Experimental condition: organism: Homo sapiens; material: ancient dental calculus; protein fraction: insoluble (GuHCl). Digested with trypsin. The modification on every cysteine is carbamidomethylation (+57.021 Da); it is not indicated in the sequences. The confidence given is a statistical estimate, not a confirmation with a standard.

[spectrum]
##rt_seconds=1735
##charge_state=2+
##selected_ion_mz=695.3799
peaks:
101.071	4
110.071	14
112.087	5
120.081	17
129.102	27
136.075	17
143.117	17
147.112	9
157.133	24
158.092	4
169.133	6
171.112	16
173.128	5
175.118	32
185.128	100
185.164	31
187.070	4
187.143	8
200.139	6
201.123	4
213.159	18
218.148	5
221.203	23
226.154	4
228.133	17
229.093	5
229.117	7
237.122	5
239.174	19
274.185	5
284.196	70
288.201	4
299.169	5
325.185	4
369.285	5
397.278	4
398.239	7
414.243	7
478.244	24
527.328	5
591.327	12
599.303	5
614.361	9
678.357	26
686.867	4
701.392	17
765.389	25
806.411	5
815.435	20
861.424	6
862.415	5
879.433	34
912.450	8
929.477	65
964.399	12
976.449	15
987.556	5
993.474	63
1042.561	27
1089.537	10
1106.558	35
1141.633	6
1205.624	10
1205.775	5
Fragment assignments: 175.118 [y1+ +R] | 274.185 [y2+ +V] | 478.244 [y4+ +GM(+15.99)] | 591.327 [y5+ +L] | 678.357 [y6+ +S] | 765.389 [y7+ +S] | 879.433 [y8+ +N] | 993.474 [y9+ +N] | 1106.558 [y10+ +I] | 171.112 [b2+ +VA] | 284.196 [b3+ +I] | 397.278 [b4+ +I] | 158.092 [y1-NH3+] | 414.243 [y4-CH4SO+] | 527.328 [y5-CH4SO+] | 614.361 [y6-CH4SO+] | 701.392 [y7-CH4SO+] | 815.435 [y8-CH4SO+] | 861.424 [y8-H2O+] | 929.477 [y9-CH4SO+] | 976.449 [y9-NH3+] | 1042.561 [y10-CH4SO+] | 1089.537 [y10-NH3+] | 143.117 [a2+] | 369.285 [a4+] | 686.867 [precursor-NH3++] | 112.087 [immonium R-NH3]
First choice: VAIINNSSLGM(+15.99)VR
Confidence: 99%
Lower-ranked matches: none found
Chemical formula: C58H104N18O19S | Theoretical neutral mass: 1388.7446 Da | Explained intensity: 55% | Neutral mass: 1388.745 Da